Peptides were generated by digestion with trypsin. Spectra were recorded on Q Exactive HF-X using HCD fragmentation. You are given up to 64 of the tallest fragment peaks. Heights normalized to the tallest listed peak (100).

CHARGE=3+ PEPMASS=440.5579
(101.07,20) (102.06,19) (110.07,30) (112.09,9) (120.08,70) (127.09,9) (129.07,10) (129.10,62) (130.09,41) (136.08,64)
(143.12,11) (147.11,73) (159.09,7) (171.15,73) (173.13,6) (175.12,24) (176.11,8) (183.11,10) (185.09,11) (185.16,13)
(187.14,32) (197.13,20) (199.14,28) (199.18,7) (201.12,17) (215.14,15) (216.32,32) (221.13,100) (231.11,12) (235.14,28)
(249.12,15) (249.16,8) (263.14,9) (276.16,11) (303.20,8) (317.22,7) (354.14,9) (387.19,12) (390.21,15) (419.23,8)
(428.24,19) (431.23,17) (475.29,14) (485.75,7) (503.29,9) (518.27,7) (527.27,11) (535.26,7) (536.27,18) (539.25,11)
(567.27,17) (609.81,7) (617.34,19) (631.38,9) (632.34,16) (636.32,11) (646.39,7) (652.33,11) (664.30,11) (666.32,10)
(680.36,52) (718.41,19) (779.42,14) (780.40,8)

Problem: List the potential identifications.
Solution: TFTDHSGVATGVK (99%)

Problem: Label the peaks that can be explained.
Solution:
- y1, 147.11
- y3, 303.20
- y5, 475.29
- y7, 631.38
- y8, 718.41
- y9^2, 428.24
- y10^2, 485.75
- y11^2, 536.27
- y12^2, 609.81
- b2, 249.12
- y1-H2O, 129.10
- y1-NH3, 130.09
- y9-H2O^2, 419.23
- y11-H2O^2, 527.27
- b2-H2O, 231.11
- a2, 221.13
- int TDH, 354.14
- H immonium, 110.07
- F immonium, 120.08